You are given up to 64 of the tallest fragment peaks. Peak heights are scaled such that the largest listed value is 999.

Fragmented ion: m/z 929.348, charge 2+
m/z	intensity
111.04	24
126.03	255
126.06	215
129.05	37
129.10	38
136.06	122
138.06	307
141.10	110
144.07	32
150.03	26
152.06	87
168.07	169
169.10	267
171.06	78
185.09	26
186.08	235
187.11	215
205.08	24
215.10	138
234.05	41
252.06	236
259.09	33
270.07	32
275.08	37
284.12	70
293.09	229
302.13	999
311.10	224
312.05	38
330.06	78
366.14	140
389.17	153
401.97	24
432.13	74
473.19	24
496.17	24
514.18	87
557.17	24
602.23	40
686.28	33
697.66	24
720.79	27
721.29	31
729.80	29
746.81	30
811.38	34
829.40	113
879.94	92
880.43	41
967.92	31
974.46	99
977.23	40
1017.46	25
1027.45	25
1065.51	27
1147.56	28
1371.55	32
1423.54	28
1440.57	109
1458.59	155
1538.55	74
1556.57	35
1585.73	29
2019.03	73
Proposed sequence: DVEEEKVT[Phospho]DDDNSPAD (near certain, 99%)
Modifications: phosphorylation on T8; Theoretical neutral mass: 1856.6837 Da; Cleavages seen: 7 of 15; Cleavage: one end was not made by the enzyme
Fragment ions: 302.13 (y3), 187.11 (a2), 1458.59 (b13-H3PO4), 389.17 (y4), 215.10 (b2), 829.40 (b7), 1538.55 (b13-H2O), 284.12 (y3-H2O), 602.23 (b5), 1556.57 (b13), 811.38 (b7-H2O), 686.28 (b12-H3PO4++), 1371.55 (b12-H3PO4), 729.80 (b13-H3PO4++), 1027.45 (b9-H3PO4), 473.19 (b4), 205.08 (y2)

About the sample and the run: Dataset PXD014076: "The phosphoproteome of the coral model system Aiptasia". Organism: Exaiptasia diaphana. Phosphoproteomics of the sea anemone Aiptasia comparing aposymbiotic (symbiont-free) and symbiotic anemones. The sample: material: whole anemones; extract: TiO2 phosphopeptide enrichment after high pH fractionation. The digest was prepared with trypsin. Fragments with a clear isotope pattern were recalculated as singly charged ions.